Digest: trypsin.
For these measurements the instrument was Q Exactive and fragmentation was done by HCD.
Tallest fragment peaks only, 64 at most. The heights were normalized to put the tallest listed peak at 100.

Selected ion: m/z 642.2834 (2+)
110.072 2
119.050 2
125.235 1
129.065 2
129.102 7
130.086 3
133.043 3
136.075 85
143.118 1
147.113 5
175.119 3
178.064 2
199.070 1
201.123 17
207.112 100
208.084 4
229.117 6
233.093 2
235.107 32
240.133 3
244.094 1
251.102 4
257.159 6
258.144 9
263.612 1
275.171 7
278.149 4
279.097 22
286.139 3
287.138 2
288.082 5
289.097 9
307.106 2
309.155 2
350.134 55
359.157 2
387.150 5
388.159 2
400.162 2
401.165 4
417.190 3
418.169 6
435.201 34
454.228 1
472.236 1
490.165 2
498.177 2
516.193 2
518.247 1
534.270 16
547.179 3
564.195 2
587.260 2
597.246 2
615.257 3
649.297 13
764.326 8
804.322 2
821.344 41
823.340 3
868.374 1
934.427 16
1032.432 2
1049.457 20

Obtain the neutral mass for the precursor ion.
1282.552 Da. Working: subtract the proton mass 1.00728 from the m/z, then multiply by 2.

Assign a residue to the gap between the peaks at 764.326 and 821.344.
Gap 57.018: glycine (G), residue mass 57.021.

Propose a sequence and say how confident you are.
AYDLGDDVC[+57.0215]QK
Confidence in the match: 0.99

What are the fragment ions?
  129.10 y1-H2O
  130.09 y1-NH3
  133.04 imm(C(cam))
  136.08 imm(Y)
  147.11 y1
  201.12 internal DL-CO
  207.11 a2
  229.12 internal DL
  235.11 b2
  251.10 internal YD-CO
  257.16 y2-H2O
  258.14 y2-NH3
  275.17 y2
  279.10 internal YD
  286.14 internal DLG
  288.08 internal GDD
  289.10 internal C[+57.0215]Q
  350.13 b3
  387.15 internal GDDV
  401.17 internal DLGD
  417.19 y3-H2O
  435.20 y3
  534.27 y4
  649.30 y5
  764.33 y6
  804.32 y7-NH3
  821.34 y7
  934.43 y8
  1032.43 y9-NH3
  1049.46 y9

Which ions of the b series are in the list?
b2 and b3.

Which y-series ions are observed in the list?
y1, y2, y3, y4, y5, y6, y7, y8 and y9.

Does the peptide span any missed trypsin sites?
It has none.